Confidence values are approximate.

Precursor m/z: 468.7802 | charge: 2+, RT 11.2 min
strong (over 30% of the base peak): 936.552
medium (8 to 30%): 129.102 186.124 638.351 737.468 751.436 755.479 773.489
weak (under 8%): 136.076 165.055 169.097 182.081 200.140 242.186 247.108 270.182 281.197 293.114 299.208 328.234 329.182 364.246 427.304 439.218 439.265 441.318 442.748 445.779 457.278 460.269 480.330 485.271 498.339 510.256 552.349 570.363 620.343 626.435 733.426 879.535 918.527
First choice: GKIKAKEY
Confidence: near certain, 99%
Modifications: none
Theoretical neutral mass: 935.5440 Da
Intensity explained: 80%
Bond coverage: 7 of 7
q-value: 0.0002
From protein: CD2-associated protein (CD2AP, Q9Y5K6)
Protein positions: 266-273
Precursor neutral mass: 935.546 Da
Fragment assignments: immonium Y = 136.076; b2-NH3 = 169.097; y1 = 182.081; b2 = 186.124; KA internal = 200.140; KI internal = 242.186; b3-H2O = 281.197; y2-H2O = 293.114; b3 = 299.208; KAK internal = 328.234; AKE internal = 329.182; b4 = 427.304; y3 = 439.218; KIKA internal = 441.318; KAKE internal = 457.278; p-NH3^2 = 460.269; b5-H2O = 480.330; b5 = 498.339; y4 = 510.256; y5-H2O = 620.343; b6 = 626.435; y5 = 638.351; y6-H2O = 733.426; b7-H2O = 737.468; y6 = 751.436; b7 = 755.479; y7 = 879.535; p = 936.552

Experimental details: Species of origin: Homo sapiens. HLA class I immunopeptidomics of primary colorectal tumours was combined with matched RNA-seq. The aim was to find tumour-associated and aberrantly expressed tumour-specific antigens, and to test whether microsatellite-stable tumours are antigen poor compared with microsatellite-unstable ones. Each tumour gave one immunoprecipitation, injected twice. Sample conditions: material: primary tumor tissue (colon); clinical group: colorectal adenocarcinoma; extract: HLA class I peptides (W6/32 immunoprecipitation). Note that the peptides were measured with no protease digestion. Instrument used: Orbitrap Ascend.